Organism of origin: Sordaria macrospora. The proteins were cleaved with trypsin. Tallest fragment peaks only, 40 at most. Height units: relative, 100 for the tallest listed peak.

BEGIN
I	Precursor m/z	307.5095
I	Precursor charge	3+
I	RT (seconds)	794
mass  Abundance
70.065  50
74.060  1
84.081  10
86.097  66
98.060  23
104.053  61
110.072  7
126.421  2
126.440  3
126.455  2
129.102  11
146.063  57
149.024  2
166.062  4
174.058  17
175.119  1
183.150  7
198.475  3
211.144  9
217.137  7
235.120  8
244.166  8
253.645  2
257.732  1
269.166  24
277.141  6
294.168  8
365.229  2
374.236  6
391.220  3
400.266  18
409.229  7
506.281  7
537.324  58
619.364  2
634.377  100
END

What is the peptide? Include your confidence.
1. [Acetyl]-MLPHRPK (0.99)

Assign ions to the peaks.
{"74.060": "y1++", "244.166": "y2", "400.266": "y3", "537.324": "y4", "269.166": "y4++", "634.377": "y5", "374.236": "y6++", "174.058": "b1", "129.102": "y1-H2O", "146.063": "a1", "183.150": "internal LP-CO", "211.144": "internal LP", "235.120": "internal PH", "294.168": "internal HR", "391.220": "internal PHR", "70.065": "imm. P", "84.081": "imm. K-NH3", "86.097": "imm. L/I", "104.053": "imm. M", "110.072": "imm. H"}

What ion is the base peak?
m/z 634.377, ion y5, the last 5 residues (PHRPK), charge 1+.

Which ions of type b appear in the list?
b1.